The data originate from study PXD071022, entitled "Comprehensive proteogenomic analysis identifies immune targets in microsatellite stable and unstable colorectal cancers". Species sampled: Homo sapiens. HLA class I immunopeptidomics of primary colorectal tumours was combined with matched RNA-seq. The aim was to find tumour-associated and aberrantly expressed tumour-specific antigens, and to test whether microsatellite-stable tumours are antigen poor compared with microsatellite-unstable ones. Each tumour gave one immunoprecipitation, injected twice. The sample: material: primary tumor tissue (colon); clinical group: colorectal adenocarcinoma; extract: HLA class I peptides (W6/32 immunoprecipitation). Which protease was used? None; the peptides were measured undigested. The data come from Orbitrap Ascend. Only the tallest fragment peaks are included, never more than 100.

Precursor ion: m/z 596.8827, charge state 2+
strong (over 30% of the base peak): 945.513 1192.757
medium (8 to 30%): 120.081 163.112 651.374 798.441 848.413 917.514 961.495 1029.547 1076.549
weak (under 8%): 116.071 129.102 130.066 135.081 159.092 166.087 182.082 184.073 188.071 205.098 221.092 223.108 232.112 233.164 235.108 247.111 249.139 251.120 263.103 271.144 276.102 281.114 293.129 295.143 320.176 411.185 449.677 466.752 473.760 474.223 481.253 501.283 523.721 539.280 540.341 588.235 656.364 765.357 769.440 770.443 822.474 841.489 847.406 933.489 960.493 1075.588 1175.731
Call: RYIVRILFI (0.60)
Observed mass: 1191.751 Da
Fragment assignments: b2+ = 320.176, precursor+ = 1192.757, immonium F = 120.081